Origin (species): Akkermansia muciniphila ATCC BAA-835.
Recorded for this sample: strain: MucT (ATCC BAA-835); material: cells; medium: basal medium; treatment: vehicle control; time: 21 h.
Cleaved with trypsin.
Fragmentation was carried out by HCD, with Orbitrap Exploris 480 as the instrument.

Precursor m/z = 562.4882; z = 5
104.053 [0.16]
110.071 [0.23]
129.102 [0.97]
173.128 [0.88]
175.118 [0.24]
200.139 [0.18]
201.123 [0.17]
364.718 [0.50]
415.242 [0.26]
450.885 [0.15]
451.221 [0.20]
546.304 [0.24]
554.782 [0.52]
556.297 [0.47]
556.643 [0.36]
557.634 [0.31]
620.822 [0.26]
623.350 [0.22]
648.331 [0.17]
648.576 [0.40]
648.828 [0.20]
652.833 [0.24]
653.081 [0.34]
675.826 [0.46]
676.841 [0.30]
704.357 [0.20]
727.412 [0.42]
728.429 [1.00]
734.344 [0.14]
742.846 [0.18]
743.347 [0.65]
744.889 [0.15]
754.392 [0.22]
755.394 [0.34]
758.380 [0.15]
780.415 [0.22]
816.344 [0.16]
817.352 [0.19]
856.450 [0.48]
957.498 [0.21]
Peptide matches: {"SIELENGHLLSKHPGNCKFPHGHTR": "60%"}
Observed mass: 2807.405 Da
Assigned peaks: 110.071 -> imm. H, 173.128 -> a2, 175.118 -> y1, 201.123 -> b2, 450.885 -> y12^3+, 451.221 -> y12^3+ isotope, 675.826 -> y12^2+, 704.357 -> y6, 743.347 -> b7
Likely co-fragmented peptide: GVRVTVDETPDKIGAK (3+, m/z 562.31): 727.412 -> b7, 728.429 -> y7, 856.450 -> b8, 957.498 -> b9